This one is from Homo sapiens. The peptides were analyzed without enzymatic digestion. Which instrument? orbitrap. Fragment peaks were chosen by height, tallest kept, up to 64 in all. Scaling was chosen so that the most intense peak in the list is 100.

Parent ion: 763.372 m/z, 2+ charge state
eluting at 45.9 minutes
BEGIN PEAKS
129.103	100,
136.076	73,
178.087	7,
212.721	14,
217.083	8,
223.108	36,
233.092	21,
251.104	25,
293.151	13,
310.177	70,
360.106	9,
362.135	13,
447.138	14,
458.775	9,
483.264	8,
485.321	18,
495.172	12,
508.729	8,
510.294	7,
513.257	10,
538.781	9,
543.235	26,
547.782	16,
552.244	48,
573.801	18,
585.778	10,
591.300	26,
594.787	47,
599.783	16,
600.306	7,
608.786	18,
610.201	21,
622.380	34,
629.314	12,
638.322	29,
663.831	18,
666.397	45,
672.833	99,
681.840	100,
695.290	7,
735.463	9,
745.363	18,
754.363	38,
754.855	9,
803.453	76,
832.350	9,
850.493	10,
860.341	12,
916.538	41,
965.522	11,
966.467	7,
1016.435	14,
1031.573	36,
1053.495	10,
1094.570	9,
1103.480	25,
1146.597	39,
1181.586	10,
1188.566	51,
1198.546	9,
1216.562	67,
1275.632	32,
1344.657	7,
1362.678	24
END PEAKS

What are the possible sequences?
1) YSEDDIHRSIKY, confident, 99%

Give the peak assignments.
136.076 imm. Y, 217.083 internal SE, 223.108 a2, 233.092 b2-H2O, 251.104 b2, 293.151 y2-NH3, 310.177 y2, 360.106 internal EDD, 362.135 b3-H2O, 447.138 internal SEDD, 458.775 y7 2+, 485.321 internal RSIK, 495.172 b4, 508.729 b8 2+, 510.294 y4, 543.235 b9-H2O 2+, 552.244 b9 2+, 573.801 y9 2+, 599.783 b10-H2O 2+, 608.786 b10 2+, 610.201 b5, 629.314 y10-H2O 2+, 638.322 y10 2+, 663.831 b11-H2O 2+, 666.397 y5, 672.833 b11 2+, 681.840 y11 2+, 754.363 parent-H2O 2+, 754.855 parent-NH3 2+, 803.453 y6, 832.350 a7, 860.341 b7, 916.538 y7, 1016.435 b8, 1031.573 y8, 1103.480 b9, 1146.597 y9, 1188.566 a10, 1198.546 b10-H2O, 1216.562 b10, 1275.632 y10, 1344.657 b11, 1362.678 y11